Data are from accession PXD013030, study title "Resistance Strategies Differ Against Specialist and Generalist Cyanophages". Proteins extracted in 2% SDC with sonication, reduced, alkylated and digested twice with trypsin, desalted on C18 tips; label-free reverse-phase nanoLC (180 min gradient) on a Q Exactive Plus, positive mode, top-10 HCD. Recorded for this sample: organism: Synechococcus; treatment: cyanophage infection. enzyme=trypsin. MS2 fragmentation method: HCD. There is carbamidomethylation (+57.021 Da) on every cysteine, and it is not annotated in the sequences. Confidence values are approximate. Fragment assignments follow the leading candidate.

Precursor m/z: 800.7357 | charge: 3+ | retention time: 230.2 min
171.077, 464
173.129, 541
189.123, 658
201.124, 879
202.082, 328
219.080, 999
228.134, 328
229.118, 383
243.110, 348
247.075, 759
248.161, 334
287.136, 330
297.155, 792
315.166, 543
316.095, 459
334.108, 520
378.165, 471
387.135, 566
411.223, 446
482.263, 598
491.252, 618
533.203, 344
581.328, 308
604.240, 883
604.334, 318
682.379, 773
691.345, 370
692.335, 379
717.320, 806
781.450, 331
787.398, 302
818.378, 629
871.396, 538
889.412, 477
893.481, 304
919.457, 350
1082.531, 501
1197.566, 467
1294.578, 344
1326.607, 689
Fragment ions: y2 +LG = 189.123, b2 +DM = 247.075, b3 +S = 334.108, b5 +AQ = 533.203, b6 +A = 604.240, b7 +L = 717.320, b8 +T = 818.378, b9 +A = 889.412, b12 +YNQ = 1294.578, b3-H2O = 316.095, b4-H2O = 387.135, b9-H2O = 871.396, a2 = 219.080, int(SAQ) = 287.136, int(INS-H2O) = 297.155, int(INS) = 315.166, int(DYV) = 378.165, int(LDYV) = 491.252
Top candidate: DMSAQALTAYNQLLDYVINSLG (fairly high)
PTMs: none
Molecular formula: C105H166N26O36S
Theoretical neutral mass: 2399.1679 Da
Backbone bonds with an ion: 9 of 21
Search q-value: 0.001
Precursor neutral mass: 2399.185 Da
Likely interfering peptide: EVTLTLTNTVEDGDEVTVAYTK, charge 3, m/z 800.07; its peaks: b2 = 229.118, y2 = 248.161, y3 = 411.223, y4 = 482.263, y5 = 581.328, y6 = 682.379, y7 = 781.450, y10 = 1082.531, y11 = 1197.566, y12 = 1326.607